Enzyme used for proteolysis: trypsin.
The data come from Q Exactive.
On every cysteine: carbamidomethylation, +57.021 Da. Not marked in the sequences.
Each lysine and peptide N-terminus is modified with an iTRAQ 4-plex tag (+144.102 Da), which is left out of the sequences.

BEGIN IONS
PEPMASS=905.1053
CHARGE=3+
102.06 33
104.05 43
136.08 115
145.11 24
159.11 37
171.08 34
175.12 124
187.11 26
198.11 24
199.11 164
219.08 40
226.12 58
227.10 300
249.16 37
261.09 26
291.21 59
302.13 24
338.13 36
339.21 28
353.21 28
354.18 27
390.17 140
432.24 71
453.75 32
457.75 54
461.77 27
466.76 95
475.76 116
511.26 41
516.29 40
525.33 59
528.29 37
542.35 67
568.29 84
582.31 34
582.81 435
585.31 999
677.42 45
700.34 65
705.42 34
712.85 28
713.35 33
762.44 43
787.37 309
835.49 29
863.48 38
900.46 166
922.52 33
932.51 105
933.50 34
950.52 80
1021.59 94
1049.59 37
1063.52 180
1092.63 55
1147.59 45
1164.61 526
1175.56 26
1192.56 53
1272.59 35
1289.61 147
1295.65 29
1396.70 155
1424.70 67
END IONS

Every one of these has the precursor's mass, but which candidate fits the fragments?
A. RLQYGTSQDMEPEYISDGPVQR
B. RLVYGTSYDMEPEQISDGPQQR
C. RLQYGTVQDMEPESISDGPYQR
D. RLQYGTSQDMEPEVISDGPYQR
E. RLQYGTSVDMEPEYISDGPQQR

Pick E, RLQYGTSVDMEPEYISDGPQQR.

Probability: 99%
Fragment matches:
| m/z | ion |
|---|---|
| 102.06 | immonium E |
| 104.05 | immonium M |
| 136.08 | immonium Y |
| 145.11 | intact tag |
| 159.11 | SV-CO internal |
| 175.12 | y1 |
| 187.11 | SV internal |
| 199.11 | EP-CO internal |
| 226.12 | PQ internal |
| 227.10 | EP internal |
| 261.09 | ME internal |
| 302.13 | SVD internal |
| 353.21 | b4++ |
| 354.18 | PQQ internal |
| 390.17 | PEY internal |
| 432.24 | b6++ |
| 466.76 | b7-H2O++ |
| 475.76 | b7++ |
| 511.26 | y4-NH3 |
| 516.29 | b8-H2O++ |
| 525.33 | b3-NH3 |
| 528.29 | y4 |
| 542.35 | b3 |
| 568.29 | y5-NH3 |
| 582.81 | b9++ |
| 585.31 | y5 |
| 677.42 | a4 |
| 700.34 | y6 |
| 705.42 | b4 |
| 712.85 | b11++ |
| 713.35 | b11++ isotope |
| 762.44 | b5 |
| 787.37 | y7 |
| 835.49 | a6 |
| 863.48 | b6 |
| 900.46 | y8 |
| 922.52 | a7 |
| 932.51 | b7-H2O |
| 933.50 | b7-NH3 |
| 950.52 | b7 |
| 1021.59 | a8 |
| 1049.59 | b8 |
| 1063.52 | y9 |
| 1147.59 | b9-NH3 |
| 1164.61 | b9 |
| 1192.56 | y10 |
| 1272.59 | y11-NH3 |
| 1289.61 | y11 |
| 1295.65 | b10 |
| 1396.70 | a11 |
| 1424.70 | b11 |